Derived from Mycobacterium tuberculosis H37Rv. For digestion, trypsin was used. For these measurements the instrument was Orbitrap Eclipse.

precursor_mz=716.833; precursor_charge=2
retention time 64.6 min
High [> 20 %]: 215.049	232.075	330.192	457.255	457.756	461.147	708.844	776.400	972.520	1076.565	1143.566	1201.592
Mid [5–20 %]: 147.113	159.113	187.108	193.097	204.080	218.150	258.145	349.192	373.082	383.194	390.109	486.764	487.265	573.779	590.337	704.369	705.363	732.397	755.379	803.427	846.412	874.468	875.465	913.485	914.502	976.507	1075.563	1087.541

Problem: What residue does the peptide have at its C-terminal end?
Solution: Lysine, symbol K.

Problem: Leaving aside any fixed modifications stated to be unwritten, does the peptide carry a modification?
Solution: Yep: carbamidomethylation on C2.

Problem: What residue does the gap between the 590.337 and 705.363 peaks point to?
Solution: The residue mass of aspartate (D) is 115.027, which matches the gap of 115.026.

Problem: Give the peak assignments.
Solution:
y1: 147.113
y2: 218.150
y3: 349.192
y5: 590.337
y6: 705.363
y7: 776.400
y8: 875.465
y9: 972.520
y9²⁺: 486.764
y10: 1087.541
y11: 1201.592
b2: 232.075
b4: 461.147
a2: 204.080
internal DPVA: 383.194
internal C[+57.0215]ND: 390.109
y9²⁺ iso1: 487.265

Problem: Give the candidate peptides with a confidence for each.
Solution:
1. AC[+57.0215]NDPVADQLMAK (confidence 99%)

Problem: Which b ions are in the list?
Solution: b2 and b4.

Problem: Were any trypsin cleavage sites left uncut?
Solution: None.

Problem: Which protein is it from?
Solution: Putative acyl-[acyl-carrier-protein] desaturase DesA1 (desA1, P9WNZ7), residues 180 to 192.

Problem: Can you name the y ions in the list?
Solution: y1, y2, y3, y5, y6, y7, y8, y9, y10 and y11.